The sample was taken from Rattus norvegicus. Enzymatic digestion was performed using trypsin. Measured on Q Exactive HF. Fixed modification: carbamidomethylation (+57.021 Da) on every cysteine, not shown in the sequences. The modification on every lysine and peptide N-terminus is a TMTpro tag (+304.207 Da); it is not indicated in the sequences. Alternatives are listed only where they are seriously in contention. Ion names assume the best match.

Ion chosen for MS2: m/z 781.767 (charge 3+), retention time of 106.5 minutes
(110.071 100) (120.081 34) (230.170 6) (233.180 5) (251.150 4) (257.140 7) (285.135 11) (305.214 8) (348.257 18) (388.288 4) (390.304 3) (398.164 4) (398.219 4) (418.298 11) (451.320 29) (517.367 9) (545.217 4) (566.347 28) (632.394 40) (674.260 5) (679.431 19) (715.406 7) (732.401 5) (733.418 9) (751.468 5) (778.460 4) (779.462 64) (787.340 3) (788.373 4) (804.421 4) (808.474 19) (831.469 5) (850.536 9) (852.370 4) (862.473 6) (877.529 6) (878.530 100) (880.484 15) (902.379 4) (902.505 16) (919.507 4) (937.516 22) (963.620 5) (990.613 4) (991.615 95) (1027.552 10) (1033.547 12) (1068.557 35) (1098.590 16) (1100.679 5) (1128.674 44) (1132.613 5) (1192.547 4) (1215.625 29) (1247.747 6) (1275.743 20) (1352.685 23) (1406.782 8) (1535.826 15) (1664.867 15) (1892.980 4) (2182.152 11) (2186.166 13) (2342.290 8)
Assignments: 451.320: y1 +K, 566.347: y2 +D, 679.431: y3 +I, 808.474: y4 +E, 937.516: y5 +E, 1068.557: y6 +M, 1215.625: y7 +F, 1352.685: y8 +H, 418.298: b1 +L, 517.367: b2 +V, 632.394: b3 +D, 779.462: b4 +F, 878.530: b5 +V, 991.615: b6 +I, 1128.674: b7 +H, 1275.743: b8 +F, 1406.782: b9 +M, 1535.826: b10 +E, 1664.867: b11 +E, 1892.980: b13 +ID, 919.507: y5-H2O, 390.304: a1, 751.468: a4, 850.536: a5, 963.620: a6, 1100.679: a7, 1247.747: a8, 251.150: IH internal, 257.140: HF-CO internal, 285.135: HF internal, 398.219: IHF internal, 545.217: HFME internal, 110.071: imm(H), 120.081: imm(F), 305.214: tag ion
Assignment: LVDFVIHFMEEIDK
Assignment confidence: high
Modified residues: only the fixed ones; Chemical formula: C97[13C]14H173N19[15N]4O29S; Share of listed intensity explained: 79%; Cleavages seen: 13 of 13; Neutral mass: 2342.279 Da; Order taken from the database: none